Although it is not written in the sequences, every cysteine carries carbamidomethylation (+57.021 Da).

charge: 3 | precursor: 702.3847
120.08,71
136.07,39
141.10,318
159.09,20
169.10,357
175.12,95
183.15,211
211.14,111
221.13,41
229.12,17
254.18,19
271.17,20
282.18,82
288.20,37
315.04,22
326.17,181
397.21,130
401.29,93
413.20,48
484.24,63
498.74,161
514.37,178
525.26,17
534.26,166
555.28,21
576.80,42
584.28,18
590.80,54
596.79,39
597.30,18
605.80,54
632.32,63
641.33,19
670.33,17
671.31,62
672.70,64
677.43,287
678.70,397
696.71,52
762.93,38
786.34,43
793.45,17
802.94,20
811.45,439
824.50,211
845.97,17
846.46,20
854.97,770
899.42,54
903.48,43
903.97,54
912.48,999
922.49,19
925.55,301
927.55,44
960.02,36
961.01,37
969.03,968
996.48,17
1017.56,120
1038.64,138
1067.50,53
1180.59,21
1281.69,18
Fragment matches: 175.12 -> y1 | 288.20 -> y2 | 401.29 -> y3 | 514.37 -> y4 | 677.43 -> y5 | 824.50 -> y6 | 925.55 -> y7 | 1038.64 -> y8 | 762.93 -> y12++ | 811.45 -> y13++ | 854.97 -> y14++ | 912.48 -> y15++ | 969.03 -> y16++ | 1017.56 -> y17++ | 678.70 -> y17+++ | 169.10 -> b2 | 282.18 -> b3 | 397.21 -> b4 | 484.24 -> b5 | 1067.50 -> b10 | 534.26 -> b10++ | 1180.59 -> b11 | 590.80 -> b11++ | 641.33 -> b12++ | 271.17 -> y2-NH3 | 802.94 -> y13-NH3++ | 845.97 -> y14-H2O++ | 846.46 -> y14-NH3++ | 903.48 -> y15-H2O++ | 903.97 -> y15-NH3++ | 960.02 -> y16-H2O++ | 525.26 -> b10-H2O++ | 632.32 -> b12-H2O++ | 141.10 -> a2 | 254.18 -> a3 | 696.71 -> prec-NH3+++ | 183.15 -> int. PL-CO | 211.14 -> int. PL | 229.12 -> int. LD | 326.17 -> int. PLD | 413.20 -> int. PLDS | 584.28 -> int. PSRQD | 120.08 -> imm. F | 136.07 -> imm. Y
Match: APLDSPSRQDITFYLIIR
Conf.: 99%
PTMs: none | Calculated monoisotopic mass: 2104.1317 Da | Error: +0.3 ppm | Matched intensity: 90% | Species: Homo sapiens | Neutral mass: 2104.132 Da

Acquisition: The biological material was derived from Homo sapiens. The digesting enzyme was trypsin. The method of fragmentation was HCD.